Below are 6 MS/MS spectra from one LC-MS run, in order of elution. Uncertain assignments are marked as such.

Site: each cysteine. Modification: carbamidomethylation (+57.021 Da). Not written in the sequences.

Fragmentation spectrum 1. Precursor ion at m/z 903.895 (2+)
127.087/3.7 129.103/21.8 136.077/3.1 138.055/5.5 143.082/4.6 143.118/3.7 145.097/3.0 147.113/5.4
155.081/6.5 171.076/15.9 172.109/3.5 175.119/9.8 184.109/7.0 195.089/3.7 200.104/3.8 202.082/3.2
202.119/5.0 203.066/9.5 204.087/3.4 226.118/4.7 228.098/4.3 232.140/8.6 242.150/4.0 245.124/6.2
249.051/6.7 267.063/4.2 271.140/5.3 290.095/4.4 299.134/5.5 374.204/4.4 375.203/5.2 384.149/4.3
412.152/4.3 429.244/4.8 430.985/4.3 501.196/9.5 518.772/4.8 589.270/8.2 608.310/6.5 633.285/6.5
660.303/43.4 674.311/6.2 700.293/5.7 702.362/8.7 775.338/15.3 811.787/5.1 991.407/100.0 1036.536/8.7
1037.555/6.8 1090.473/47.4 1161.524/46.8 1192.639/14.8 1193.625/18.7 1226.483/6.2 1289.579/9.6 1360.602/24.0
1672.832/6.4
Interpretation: SDSR(+0.98)AQAVSEDAGGNEGR
Certainty: near certain, 98%
Not ruled out: n/a
Mods: citrullination on R4 | Calculated mass: 1805.7776 Da | Bonds covered: 12 of 17 | Stretches of unproven order: S1-D2, S9-E10, G13-E16
Interpreted peaks: 172.109 internal AQ-CO; 175.119 y(1); 200.104 internal AQ; 203.066 b(2); 232.140 y(2); 245.124 internal SR(+0.98); 271.140 internal AQA; 290.095 b(3); 501.196 b(5)-NH3; 589.270 y(6); 660.303 y(7); 700.293 b(7)-NH3; 775.338 y(8); 991.407 y(10); 1090.473 y(11); 1161.524 y(12); 1289.579 y(13); 1360.602 y(14)

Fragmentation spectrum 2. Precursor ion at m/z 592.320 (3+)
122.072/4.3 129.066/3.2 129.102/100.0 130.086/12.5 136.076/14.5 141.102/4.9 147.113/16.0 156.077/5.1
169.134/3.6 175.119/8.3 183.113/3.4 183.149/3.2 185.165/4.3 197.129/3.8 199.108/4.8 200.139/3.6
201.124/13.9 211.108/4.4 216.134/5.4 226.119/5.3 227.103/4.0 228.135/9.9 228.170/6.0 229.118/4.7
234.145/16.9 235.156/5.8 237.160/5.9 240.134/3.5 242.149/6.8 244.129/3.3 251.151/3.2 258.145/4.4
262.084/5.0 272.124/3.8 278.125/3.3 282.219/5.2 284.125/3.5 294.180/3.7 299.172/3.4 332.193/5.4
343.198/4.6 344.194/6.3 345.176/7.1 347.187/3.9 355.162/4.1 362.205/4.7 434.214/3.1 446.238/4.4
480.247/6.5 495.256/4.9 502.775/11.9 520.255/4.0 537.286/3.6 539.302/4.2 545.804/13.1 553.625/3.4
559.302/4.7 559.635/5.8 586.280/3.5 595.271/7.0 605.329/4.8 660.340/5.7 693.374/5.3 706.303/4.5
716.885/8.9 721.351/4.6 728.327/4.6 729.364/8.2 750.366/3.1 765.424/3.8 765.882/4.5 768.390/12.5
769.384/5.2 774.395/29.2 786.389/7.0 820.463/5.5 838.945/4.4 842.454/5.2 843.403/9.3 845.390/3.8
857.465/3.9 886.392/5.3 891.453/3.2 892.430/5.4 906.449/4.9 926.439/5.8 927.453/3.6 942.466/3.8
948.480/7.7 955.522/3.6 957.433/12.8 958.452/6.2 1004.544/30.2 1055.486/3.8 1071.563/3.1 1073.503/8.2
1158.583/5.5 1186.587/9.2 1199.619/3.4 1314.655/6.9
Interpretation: VKDINDNRPTFLQSK
Certainty: near certain, 99%
Not ruled out: n/a
Mods: none | Calculated mass: 1773.9373 Da | Bonds covered: 9 of 14 | Stretches of unproven order: N5-D6, N7-R8, P9-L12
Interpreted peaks: 129.102 y(1)-H2O; 130.086 y(1)-NH3; 147.113 y(1); 216.134 y(2)-H2O; 228.170 b(2); 234.145 y(2); 343.198 b(3); 344.194 y(3)-H2O; 345.176 y(3)-NH3; 362.205 y(3); 537.286 y(9)-NH3++; 545.804 y(9)++; 559.302 y(14)+++; 559.635 y(14)+++ 13C; 605.329 y(5)-NH3; 660.340 y(11)++; 716.885 y(12)++; 765.882 y(13)-NH3++; 774.395 y(13)++; 820.463 y(7)

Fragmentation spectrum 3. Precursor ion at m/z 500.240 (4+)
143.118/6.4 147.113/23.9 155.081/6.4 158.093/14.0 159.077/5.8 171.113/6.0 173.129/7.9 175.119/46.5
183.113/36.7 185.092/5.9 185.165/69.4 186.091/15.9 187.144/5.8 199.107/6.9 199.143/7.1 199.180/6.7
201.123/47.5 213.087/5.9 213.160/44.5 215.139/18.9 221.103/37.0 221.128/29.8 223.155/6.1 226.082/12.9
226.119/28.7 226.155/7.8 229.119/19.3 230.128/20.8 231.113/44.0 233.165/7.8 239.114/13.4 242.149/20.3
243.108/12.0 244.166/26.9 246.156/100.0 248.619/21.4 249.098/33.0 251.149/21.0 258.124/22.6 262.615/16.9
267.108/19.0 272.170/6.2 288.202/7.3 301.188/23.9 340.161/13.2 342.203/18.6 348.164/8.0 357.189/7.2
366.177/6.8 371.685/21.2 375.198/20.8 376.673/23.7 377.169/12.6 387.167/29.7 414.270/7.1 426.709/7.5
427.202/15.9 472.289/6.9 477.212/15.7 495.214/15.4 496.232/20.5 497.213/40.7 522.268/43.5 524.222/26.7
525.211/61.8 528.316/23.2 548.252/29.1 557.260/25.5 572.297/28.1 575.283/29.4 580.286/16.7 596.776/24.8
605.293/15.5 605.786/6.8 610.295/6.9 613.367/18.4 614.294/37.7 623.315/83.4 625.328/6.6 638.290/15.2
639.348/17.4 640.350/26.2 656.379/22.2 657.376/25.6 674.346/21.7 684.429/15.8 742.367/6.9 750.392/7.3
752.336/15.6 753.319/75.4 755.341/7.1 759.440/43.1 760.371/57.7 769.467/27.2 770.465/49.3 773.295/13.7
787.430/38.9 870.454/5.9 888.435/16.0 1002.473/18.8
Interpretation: QFEHLDPQNQHTFEAR with an M+1 precursor
Certainty: very likely, 90%
Not ruled out: n/a
Mods: none | Calculated mass: 1995.9187 Da | Bonds covered: 9 of 15 | Stretches of unproven order: Q1-D6, P7-Q8
Interpreted peaks: 158.093 y(1)-NH3; 175.119 y(1); 246.156 y(2); 258.124 b(2)-H2O; 262.615 b(4)-H2O++; 340.161 internal PQN; 357.189 y(3)-H2O; 366.177 internal HLD; 371.685 y(6)-H2O++; 375.198 y(3); 376.673 b(6)-H2O++; 377.169 b(6)-NH3++; 387.167 b(3)-H2O; 522.268 y(4); 524.222 b(4)-H2O; 525.211 b(4)-NH3; 557.260 y(9)-NH3++; 605.786 y(10)-NH3++; 614.294 y(10)++; 623.315 y(5); 638.290 b(5)-NH3; 742.367 y(6)-H2O; 752.336 b(6)-H2O; 753.319 b(6)-NH3; 760.371 y(6); 888.435 y(7); 1002.473 y(8)

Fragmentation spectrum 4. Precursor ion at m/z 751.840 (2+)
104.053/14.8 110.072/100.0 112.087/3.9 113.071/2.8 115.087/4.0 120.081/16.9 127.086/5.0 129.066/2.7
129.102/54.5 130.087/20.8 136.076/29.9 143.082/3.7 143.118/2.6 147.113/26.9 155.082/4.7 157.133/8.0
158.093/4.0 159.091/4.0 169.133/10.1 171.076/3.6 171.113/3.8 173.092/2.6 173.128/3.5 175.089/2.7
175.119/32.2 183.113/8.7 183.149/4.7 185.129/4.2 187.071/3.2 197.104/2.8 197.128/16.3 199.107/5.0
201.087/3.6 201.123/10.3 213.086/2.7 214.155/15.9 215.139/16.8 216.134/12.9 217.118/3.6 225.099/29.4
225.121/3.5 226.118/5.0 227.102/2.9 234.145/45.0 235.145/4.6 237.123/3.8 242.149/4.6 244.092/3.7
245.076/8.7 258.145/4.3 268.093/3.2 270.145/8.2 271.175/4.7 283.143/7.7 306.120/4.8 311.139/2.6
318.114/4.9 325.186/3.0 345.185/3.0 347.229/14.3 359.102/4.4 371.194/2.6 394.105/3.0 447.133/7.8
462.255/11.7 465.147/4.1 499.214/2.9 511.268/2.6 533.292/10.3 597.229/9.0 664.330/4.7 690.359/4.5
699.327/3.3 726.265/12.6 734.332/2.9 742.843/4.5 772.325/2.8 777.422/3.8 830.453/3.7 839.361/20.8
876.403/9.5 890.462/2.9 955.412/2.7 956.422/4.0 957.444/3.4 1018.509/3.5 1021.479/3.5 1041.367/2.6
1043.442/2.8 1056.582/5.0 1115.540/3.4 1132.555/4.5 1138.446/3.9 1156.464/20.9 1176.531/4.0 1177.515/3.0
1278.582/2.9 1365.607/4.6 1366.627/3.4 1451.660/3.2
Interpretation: HSEQDELMADISK
Certainty: likely, 65%
Not ruled out: HSEQN(+0.98)ELMADISK [long shot, 20%]; none of these [long shot, 15%]
Interpreted peaks (top candidate): 104.053 imm. M; 110.072 imm. H; 129.102 y(1)-H2O; 130.087 y(1)-NH3; 147.113 y(1); 173.128 internal IS-CO; 183.113 internal IS-H2O; 187.071 internal AD; 197.104 a(2); 201.123 internal IS; 216.134 y(2)-H2O; 217.118 y(2)-NH3; 225.099 b(2); 234.145 y(2); 244.092 internal QD; 245.076 internal DE; 318.114 internal MAD; 347.229 y(3); 462.255 y(4); 533.292 y(5); 597.229 b(5); 664.330 y(6); 726.265 b(6); 742.843 precursor-H2O++; 777.422 y(7); 839.361 b(7); 1021.479 y(9); 1138.446 b(10)-H2O; 1156.464 b(10); 1278.582 y(11); 1365.607 y(12)

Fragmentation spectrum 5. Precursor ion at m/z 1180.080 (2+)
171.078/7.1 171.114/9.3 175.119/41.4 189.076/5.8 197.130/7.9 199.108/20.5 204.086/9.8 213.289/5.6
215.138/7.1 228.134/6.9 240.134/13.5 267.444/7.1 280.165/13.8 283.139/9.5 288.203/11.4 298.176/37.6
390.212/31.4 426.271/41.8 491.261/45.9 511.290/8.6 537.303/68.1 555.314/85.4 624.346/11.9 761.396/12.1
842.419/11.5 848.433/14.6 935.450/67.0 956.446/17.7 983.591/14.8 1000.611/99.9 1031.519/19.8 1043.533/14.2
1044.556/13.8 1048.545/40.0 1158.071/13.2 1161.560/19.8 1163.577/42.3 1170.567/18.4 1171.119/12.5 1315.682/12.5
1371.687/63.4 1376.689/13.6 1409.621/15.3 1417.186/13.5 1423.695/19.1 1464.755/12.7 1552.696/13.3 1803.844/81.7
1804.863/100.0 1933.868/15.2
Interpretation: TPVKEPNSENVDISSGGGVTGWK with an M+1 precursor
Certainty: likely, 80%
Not ruled out: TPVKEPN(+0.98)SENVDISSGGGVTGWK [long shot, 10%]
Interpreted peaks (top candidate): 171.114 a(2); 197.130 internal PV; 199.108 b(2); 280.165 b(3)-H2O; 298.176 b(3); 390.212 y(3); 426.271 b(4); 491.261 y(4); 537.303 b(5)-H2O; 555.314 b(5); 761.396 y(8); 848.433 y(9); 935.450 y(10); 1031.519 y(11)-NH3; 1048.545 y(11); 1163.577 y(12); 1170.567 precursor-H2O++; 1376.689 y(14); 1423.695 b(13); 1803.844 y(18)

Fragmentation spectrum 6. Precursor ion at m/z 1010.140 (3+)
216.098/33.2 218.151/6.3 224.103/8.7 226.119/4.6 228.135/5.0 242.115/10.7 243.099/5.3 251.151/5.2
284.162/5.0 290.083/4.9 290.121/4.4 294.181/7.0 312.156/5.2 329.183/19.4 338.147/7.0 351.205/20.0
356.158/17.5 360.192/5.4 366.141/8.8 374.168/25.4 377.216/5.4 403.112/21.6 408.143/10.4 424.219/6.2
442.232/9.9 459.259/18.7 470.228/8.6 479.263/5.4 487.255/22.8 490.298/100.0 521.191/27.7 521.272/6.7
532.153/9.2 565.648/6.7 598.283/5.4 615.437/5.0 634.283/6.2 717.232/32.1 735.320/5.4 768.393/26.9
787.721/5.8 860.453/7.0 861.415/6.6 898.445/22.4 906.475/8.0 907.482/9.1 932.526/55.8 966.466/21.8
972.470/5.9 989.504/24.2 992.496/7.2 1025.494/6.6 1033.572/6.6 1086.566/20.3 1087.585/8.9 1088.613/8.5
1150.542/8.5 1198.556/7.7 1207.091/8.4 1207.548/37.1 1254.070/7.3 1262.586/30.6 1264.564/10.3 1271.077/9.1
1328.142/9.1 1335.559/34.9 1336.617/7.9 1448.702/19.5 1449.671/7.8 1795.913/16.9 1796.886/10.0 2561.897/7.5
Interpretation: ASTNIQDTEGNTPLHLACDEERVEEAK with an M+1 precursor
Certainty: likely, 80%
Not ruled out: ASTNIQDTEGN(+0.98)TPLHLACDEERVEEAK [long shot, 10%]
Interpreted peaks (top candidate): 218.151 y(2); 242.115 b(3)-H2O; 329.183 y(3)-H2O; 356.158 b(4)-H2O; 374.168 b(4); 459.259 a(5); 470.228 b(5)-NH3; 487.255 b(5); 598.283 b(6)-NH3; 860.453 y(7); 898.445 y(15)++; 972.470 y(8)-NH3; 989.504 y(8); 1025.494 y(18)-H2O++; 1198.556 y(21)-NH3++; 1262.586 y(22)-NH3++; 1264.564 y(10); 1271.077 y(22)++; 1448.702 y(12)

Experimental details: Biological source: Homo sapiens. Conditions of this sample: material: colon mucosa biopsy (sigmoid); clinical group: healthy control; method: nanoLC C18, Q Exactive Plus, positive DDA, label-free. The protein sample was treated with trypsin for digestion. Fragmentation method: HCD.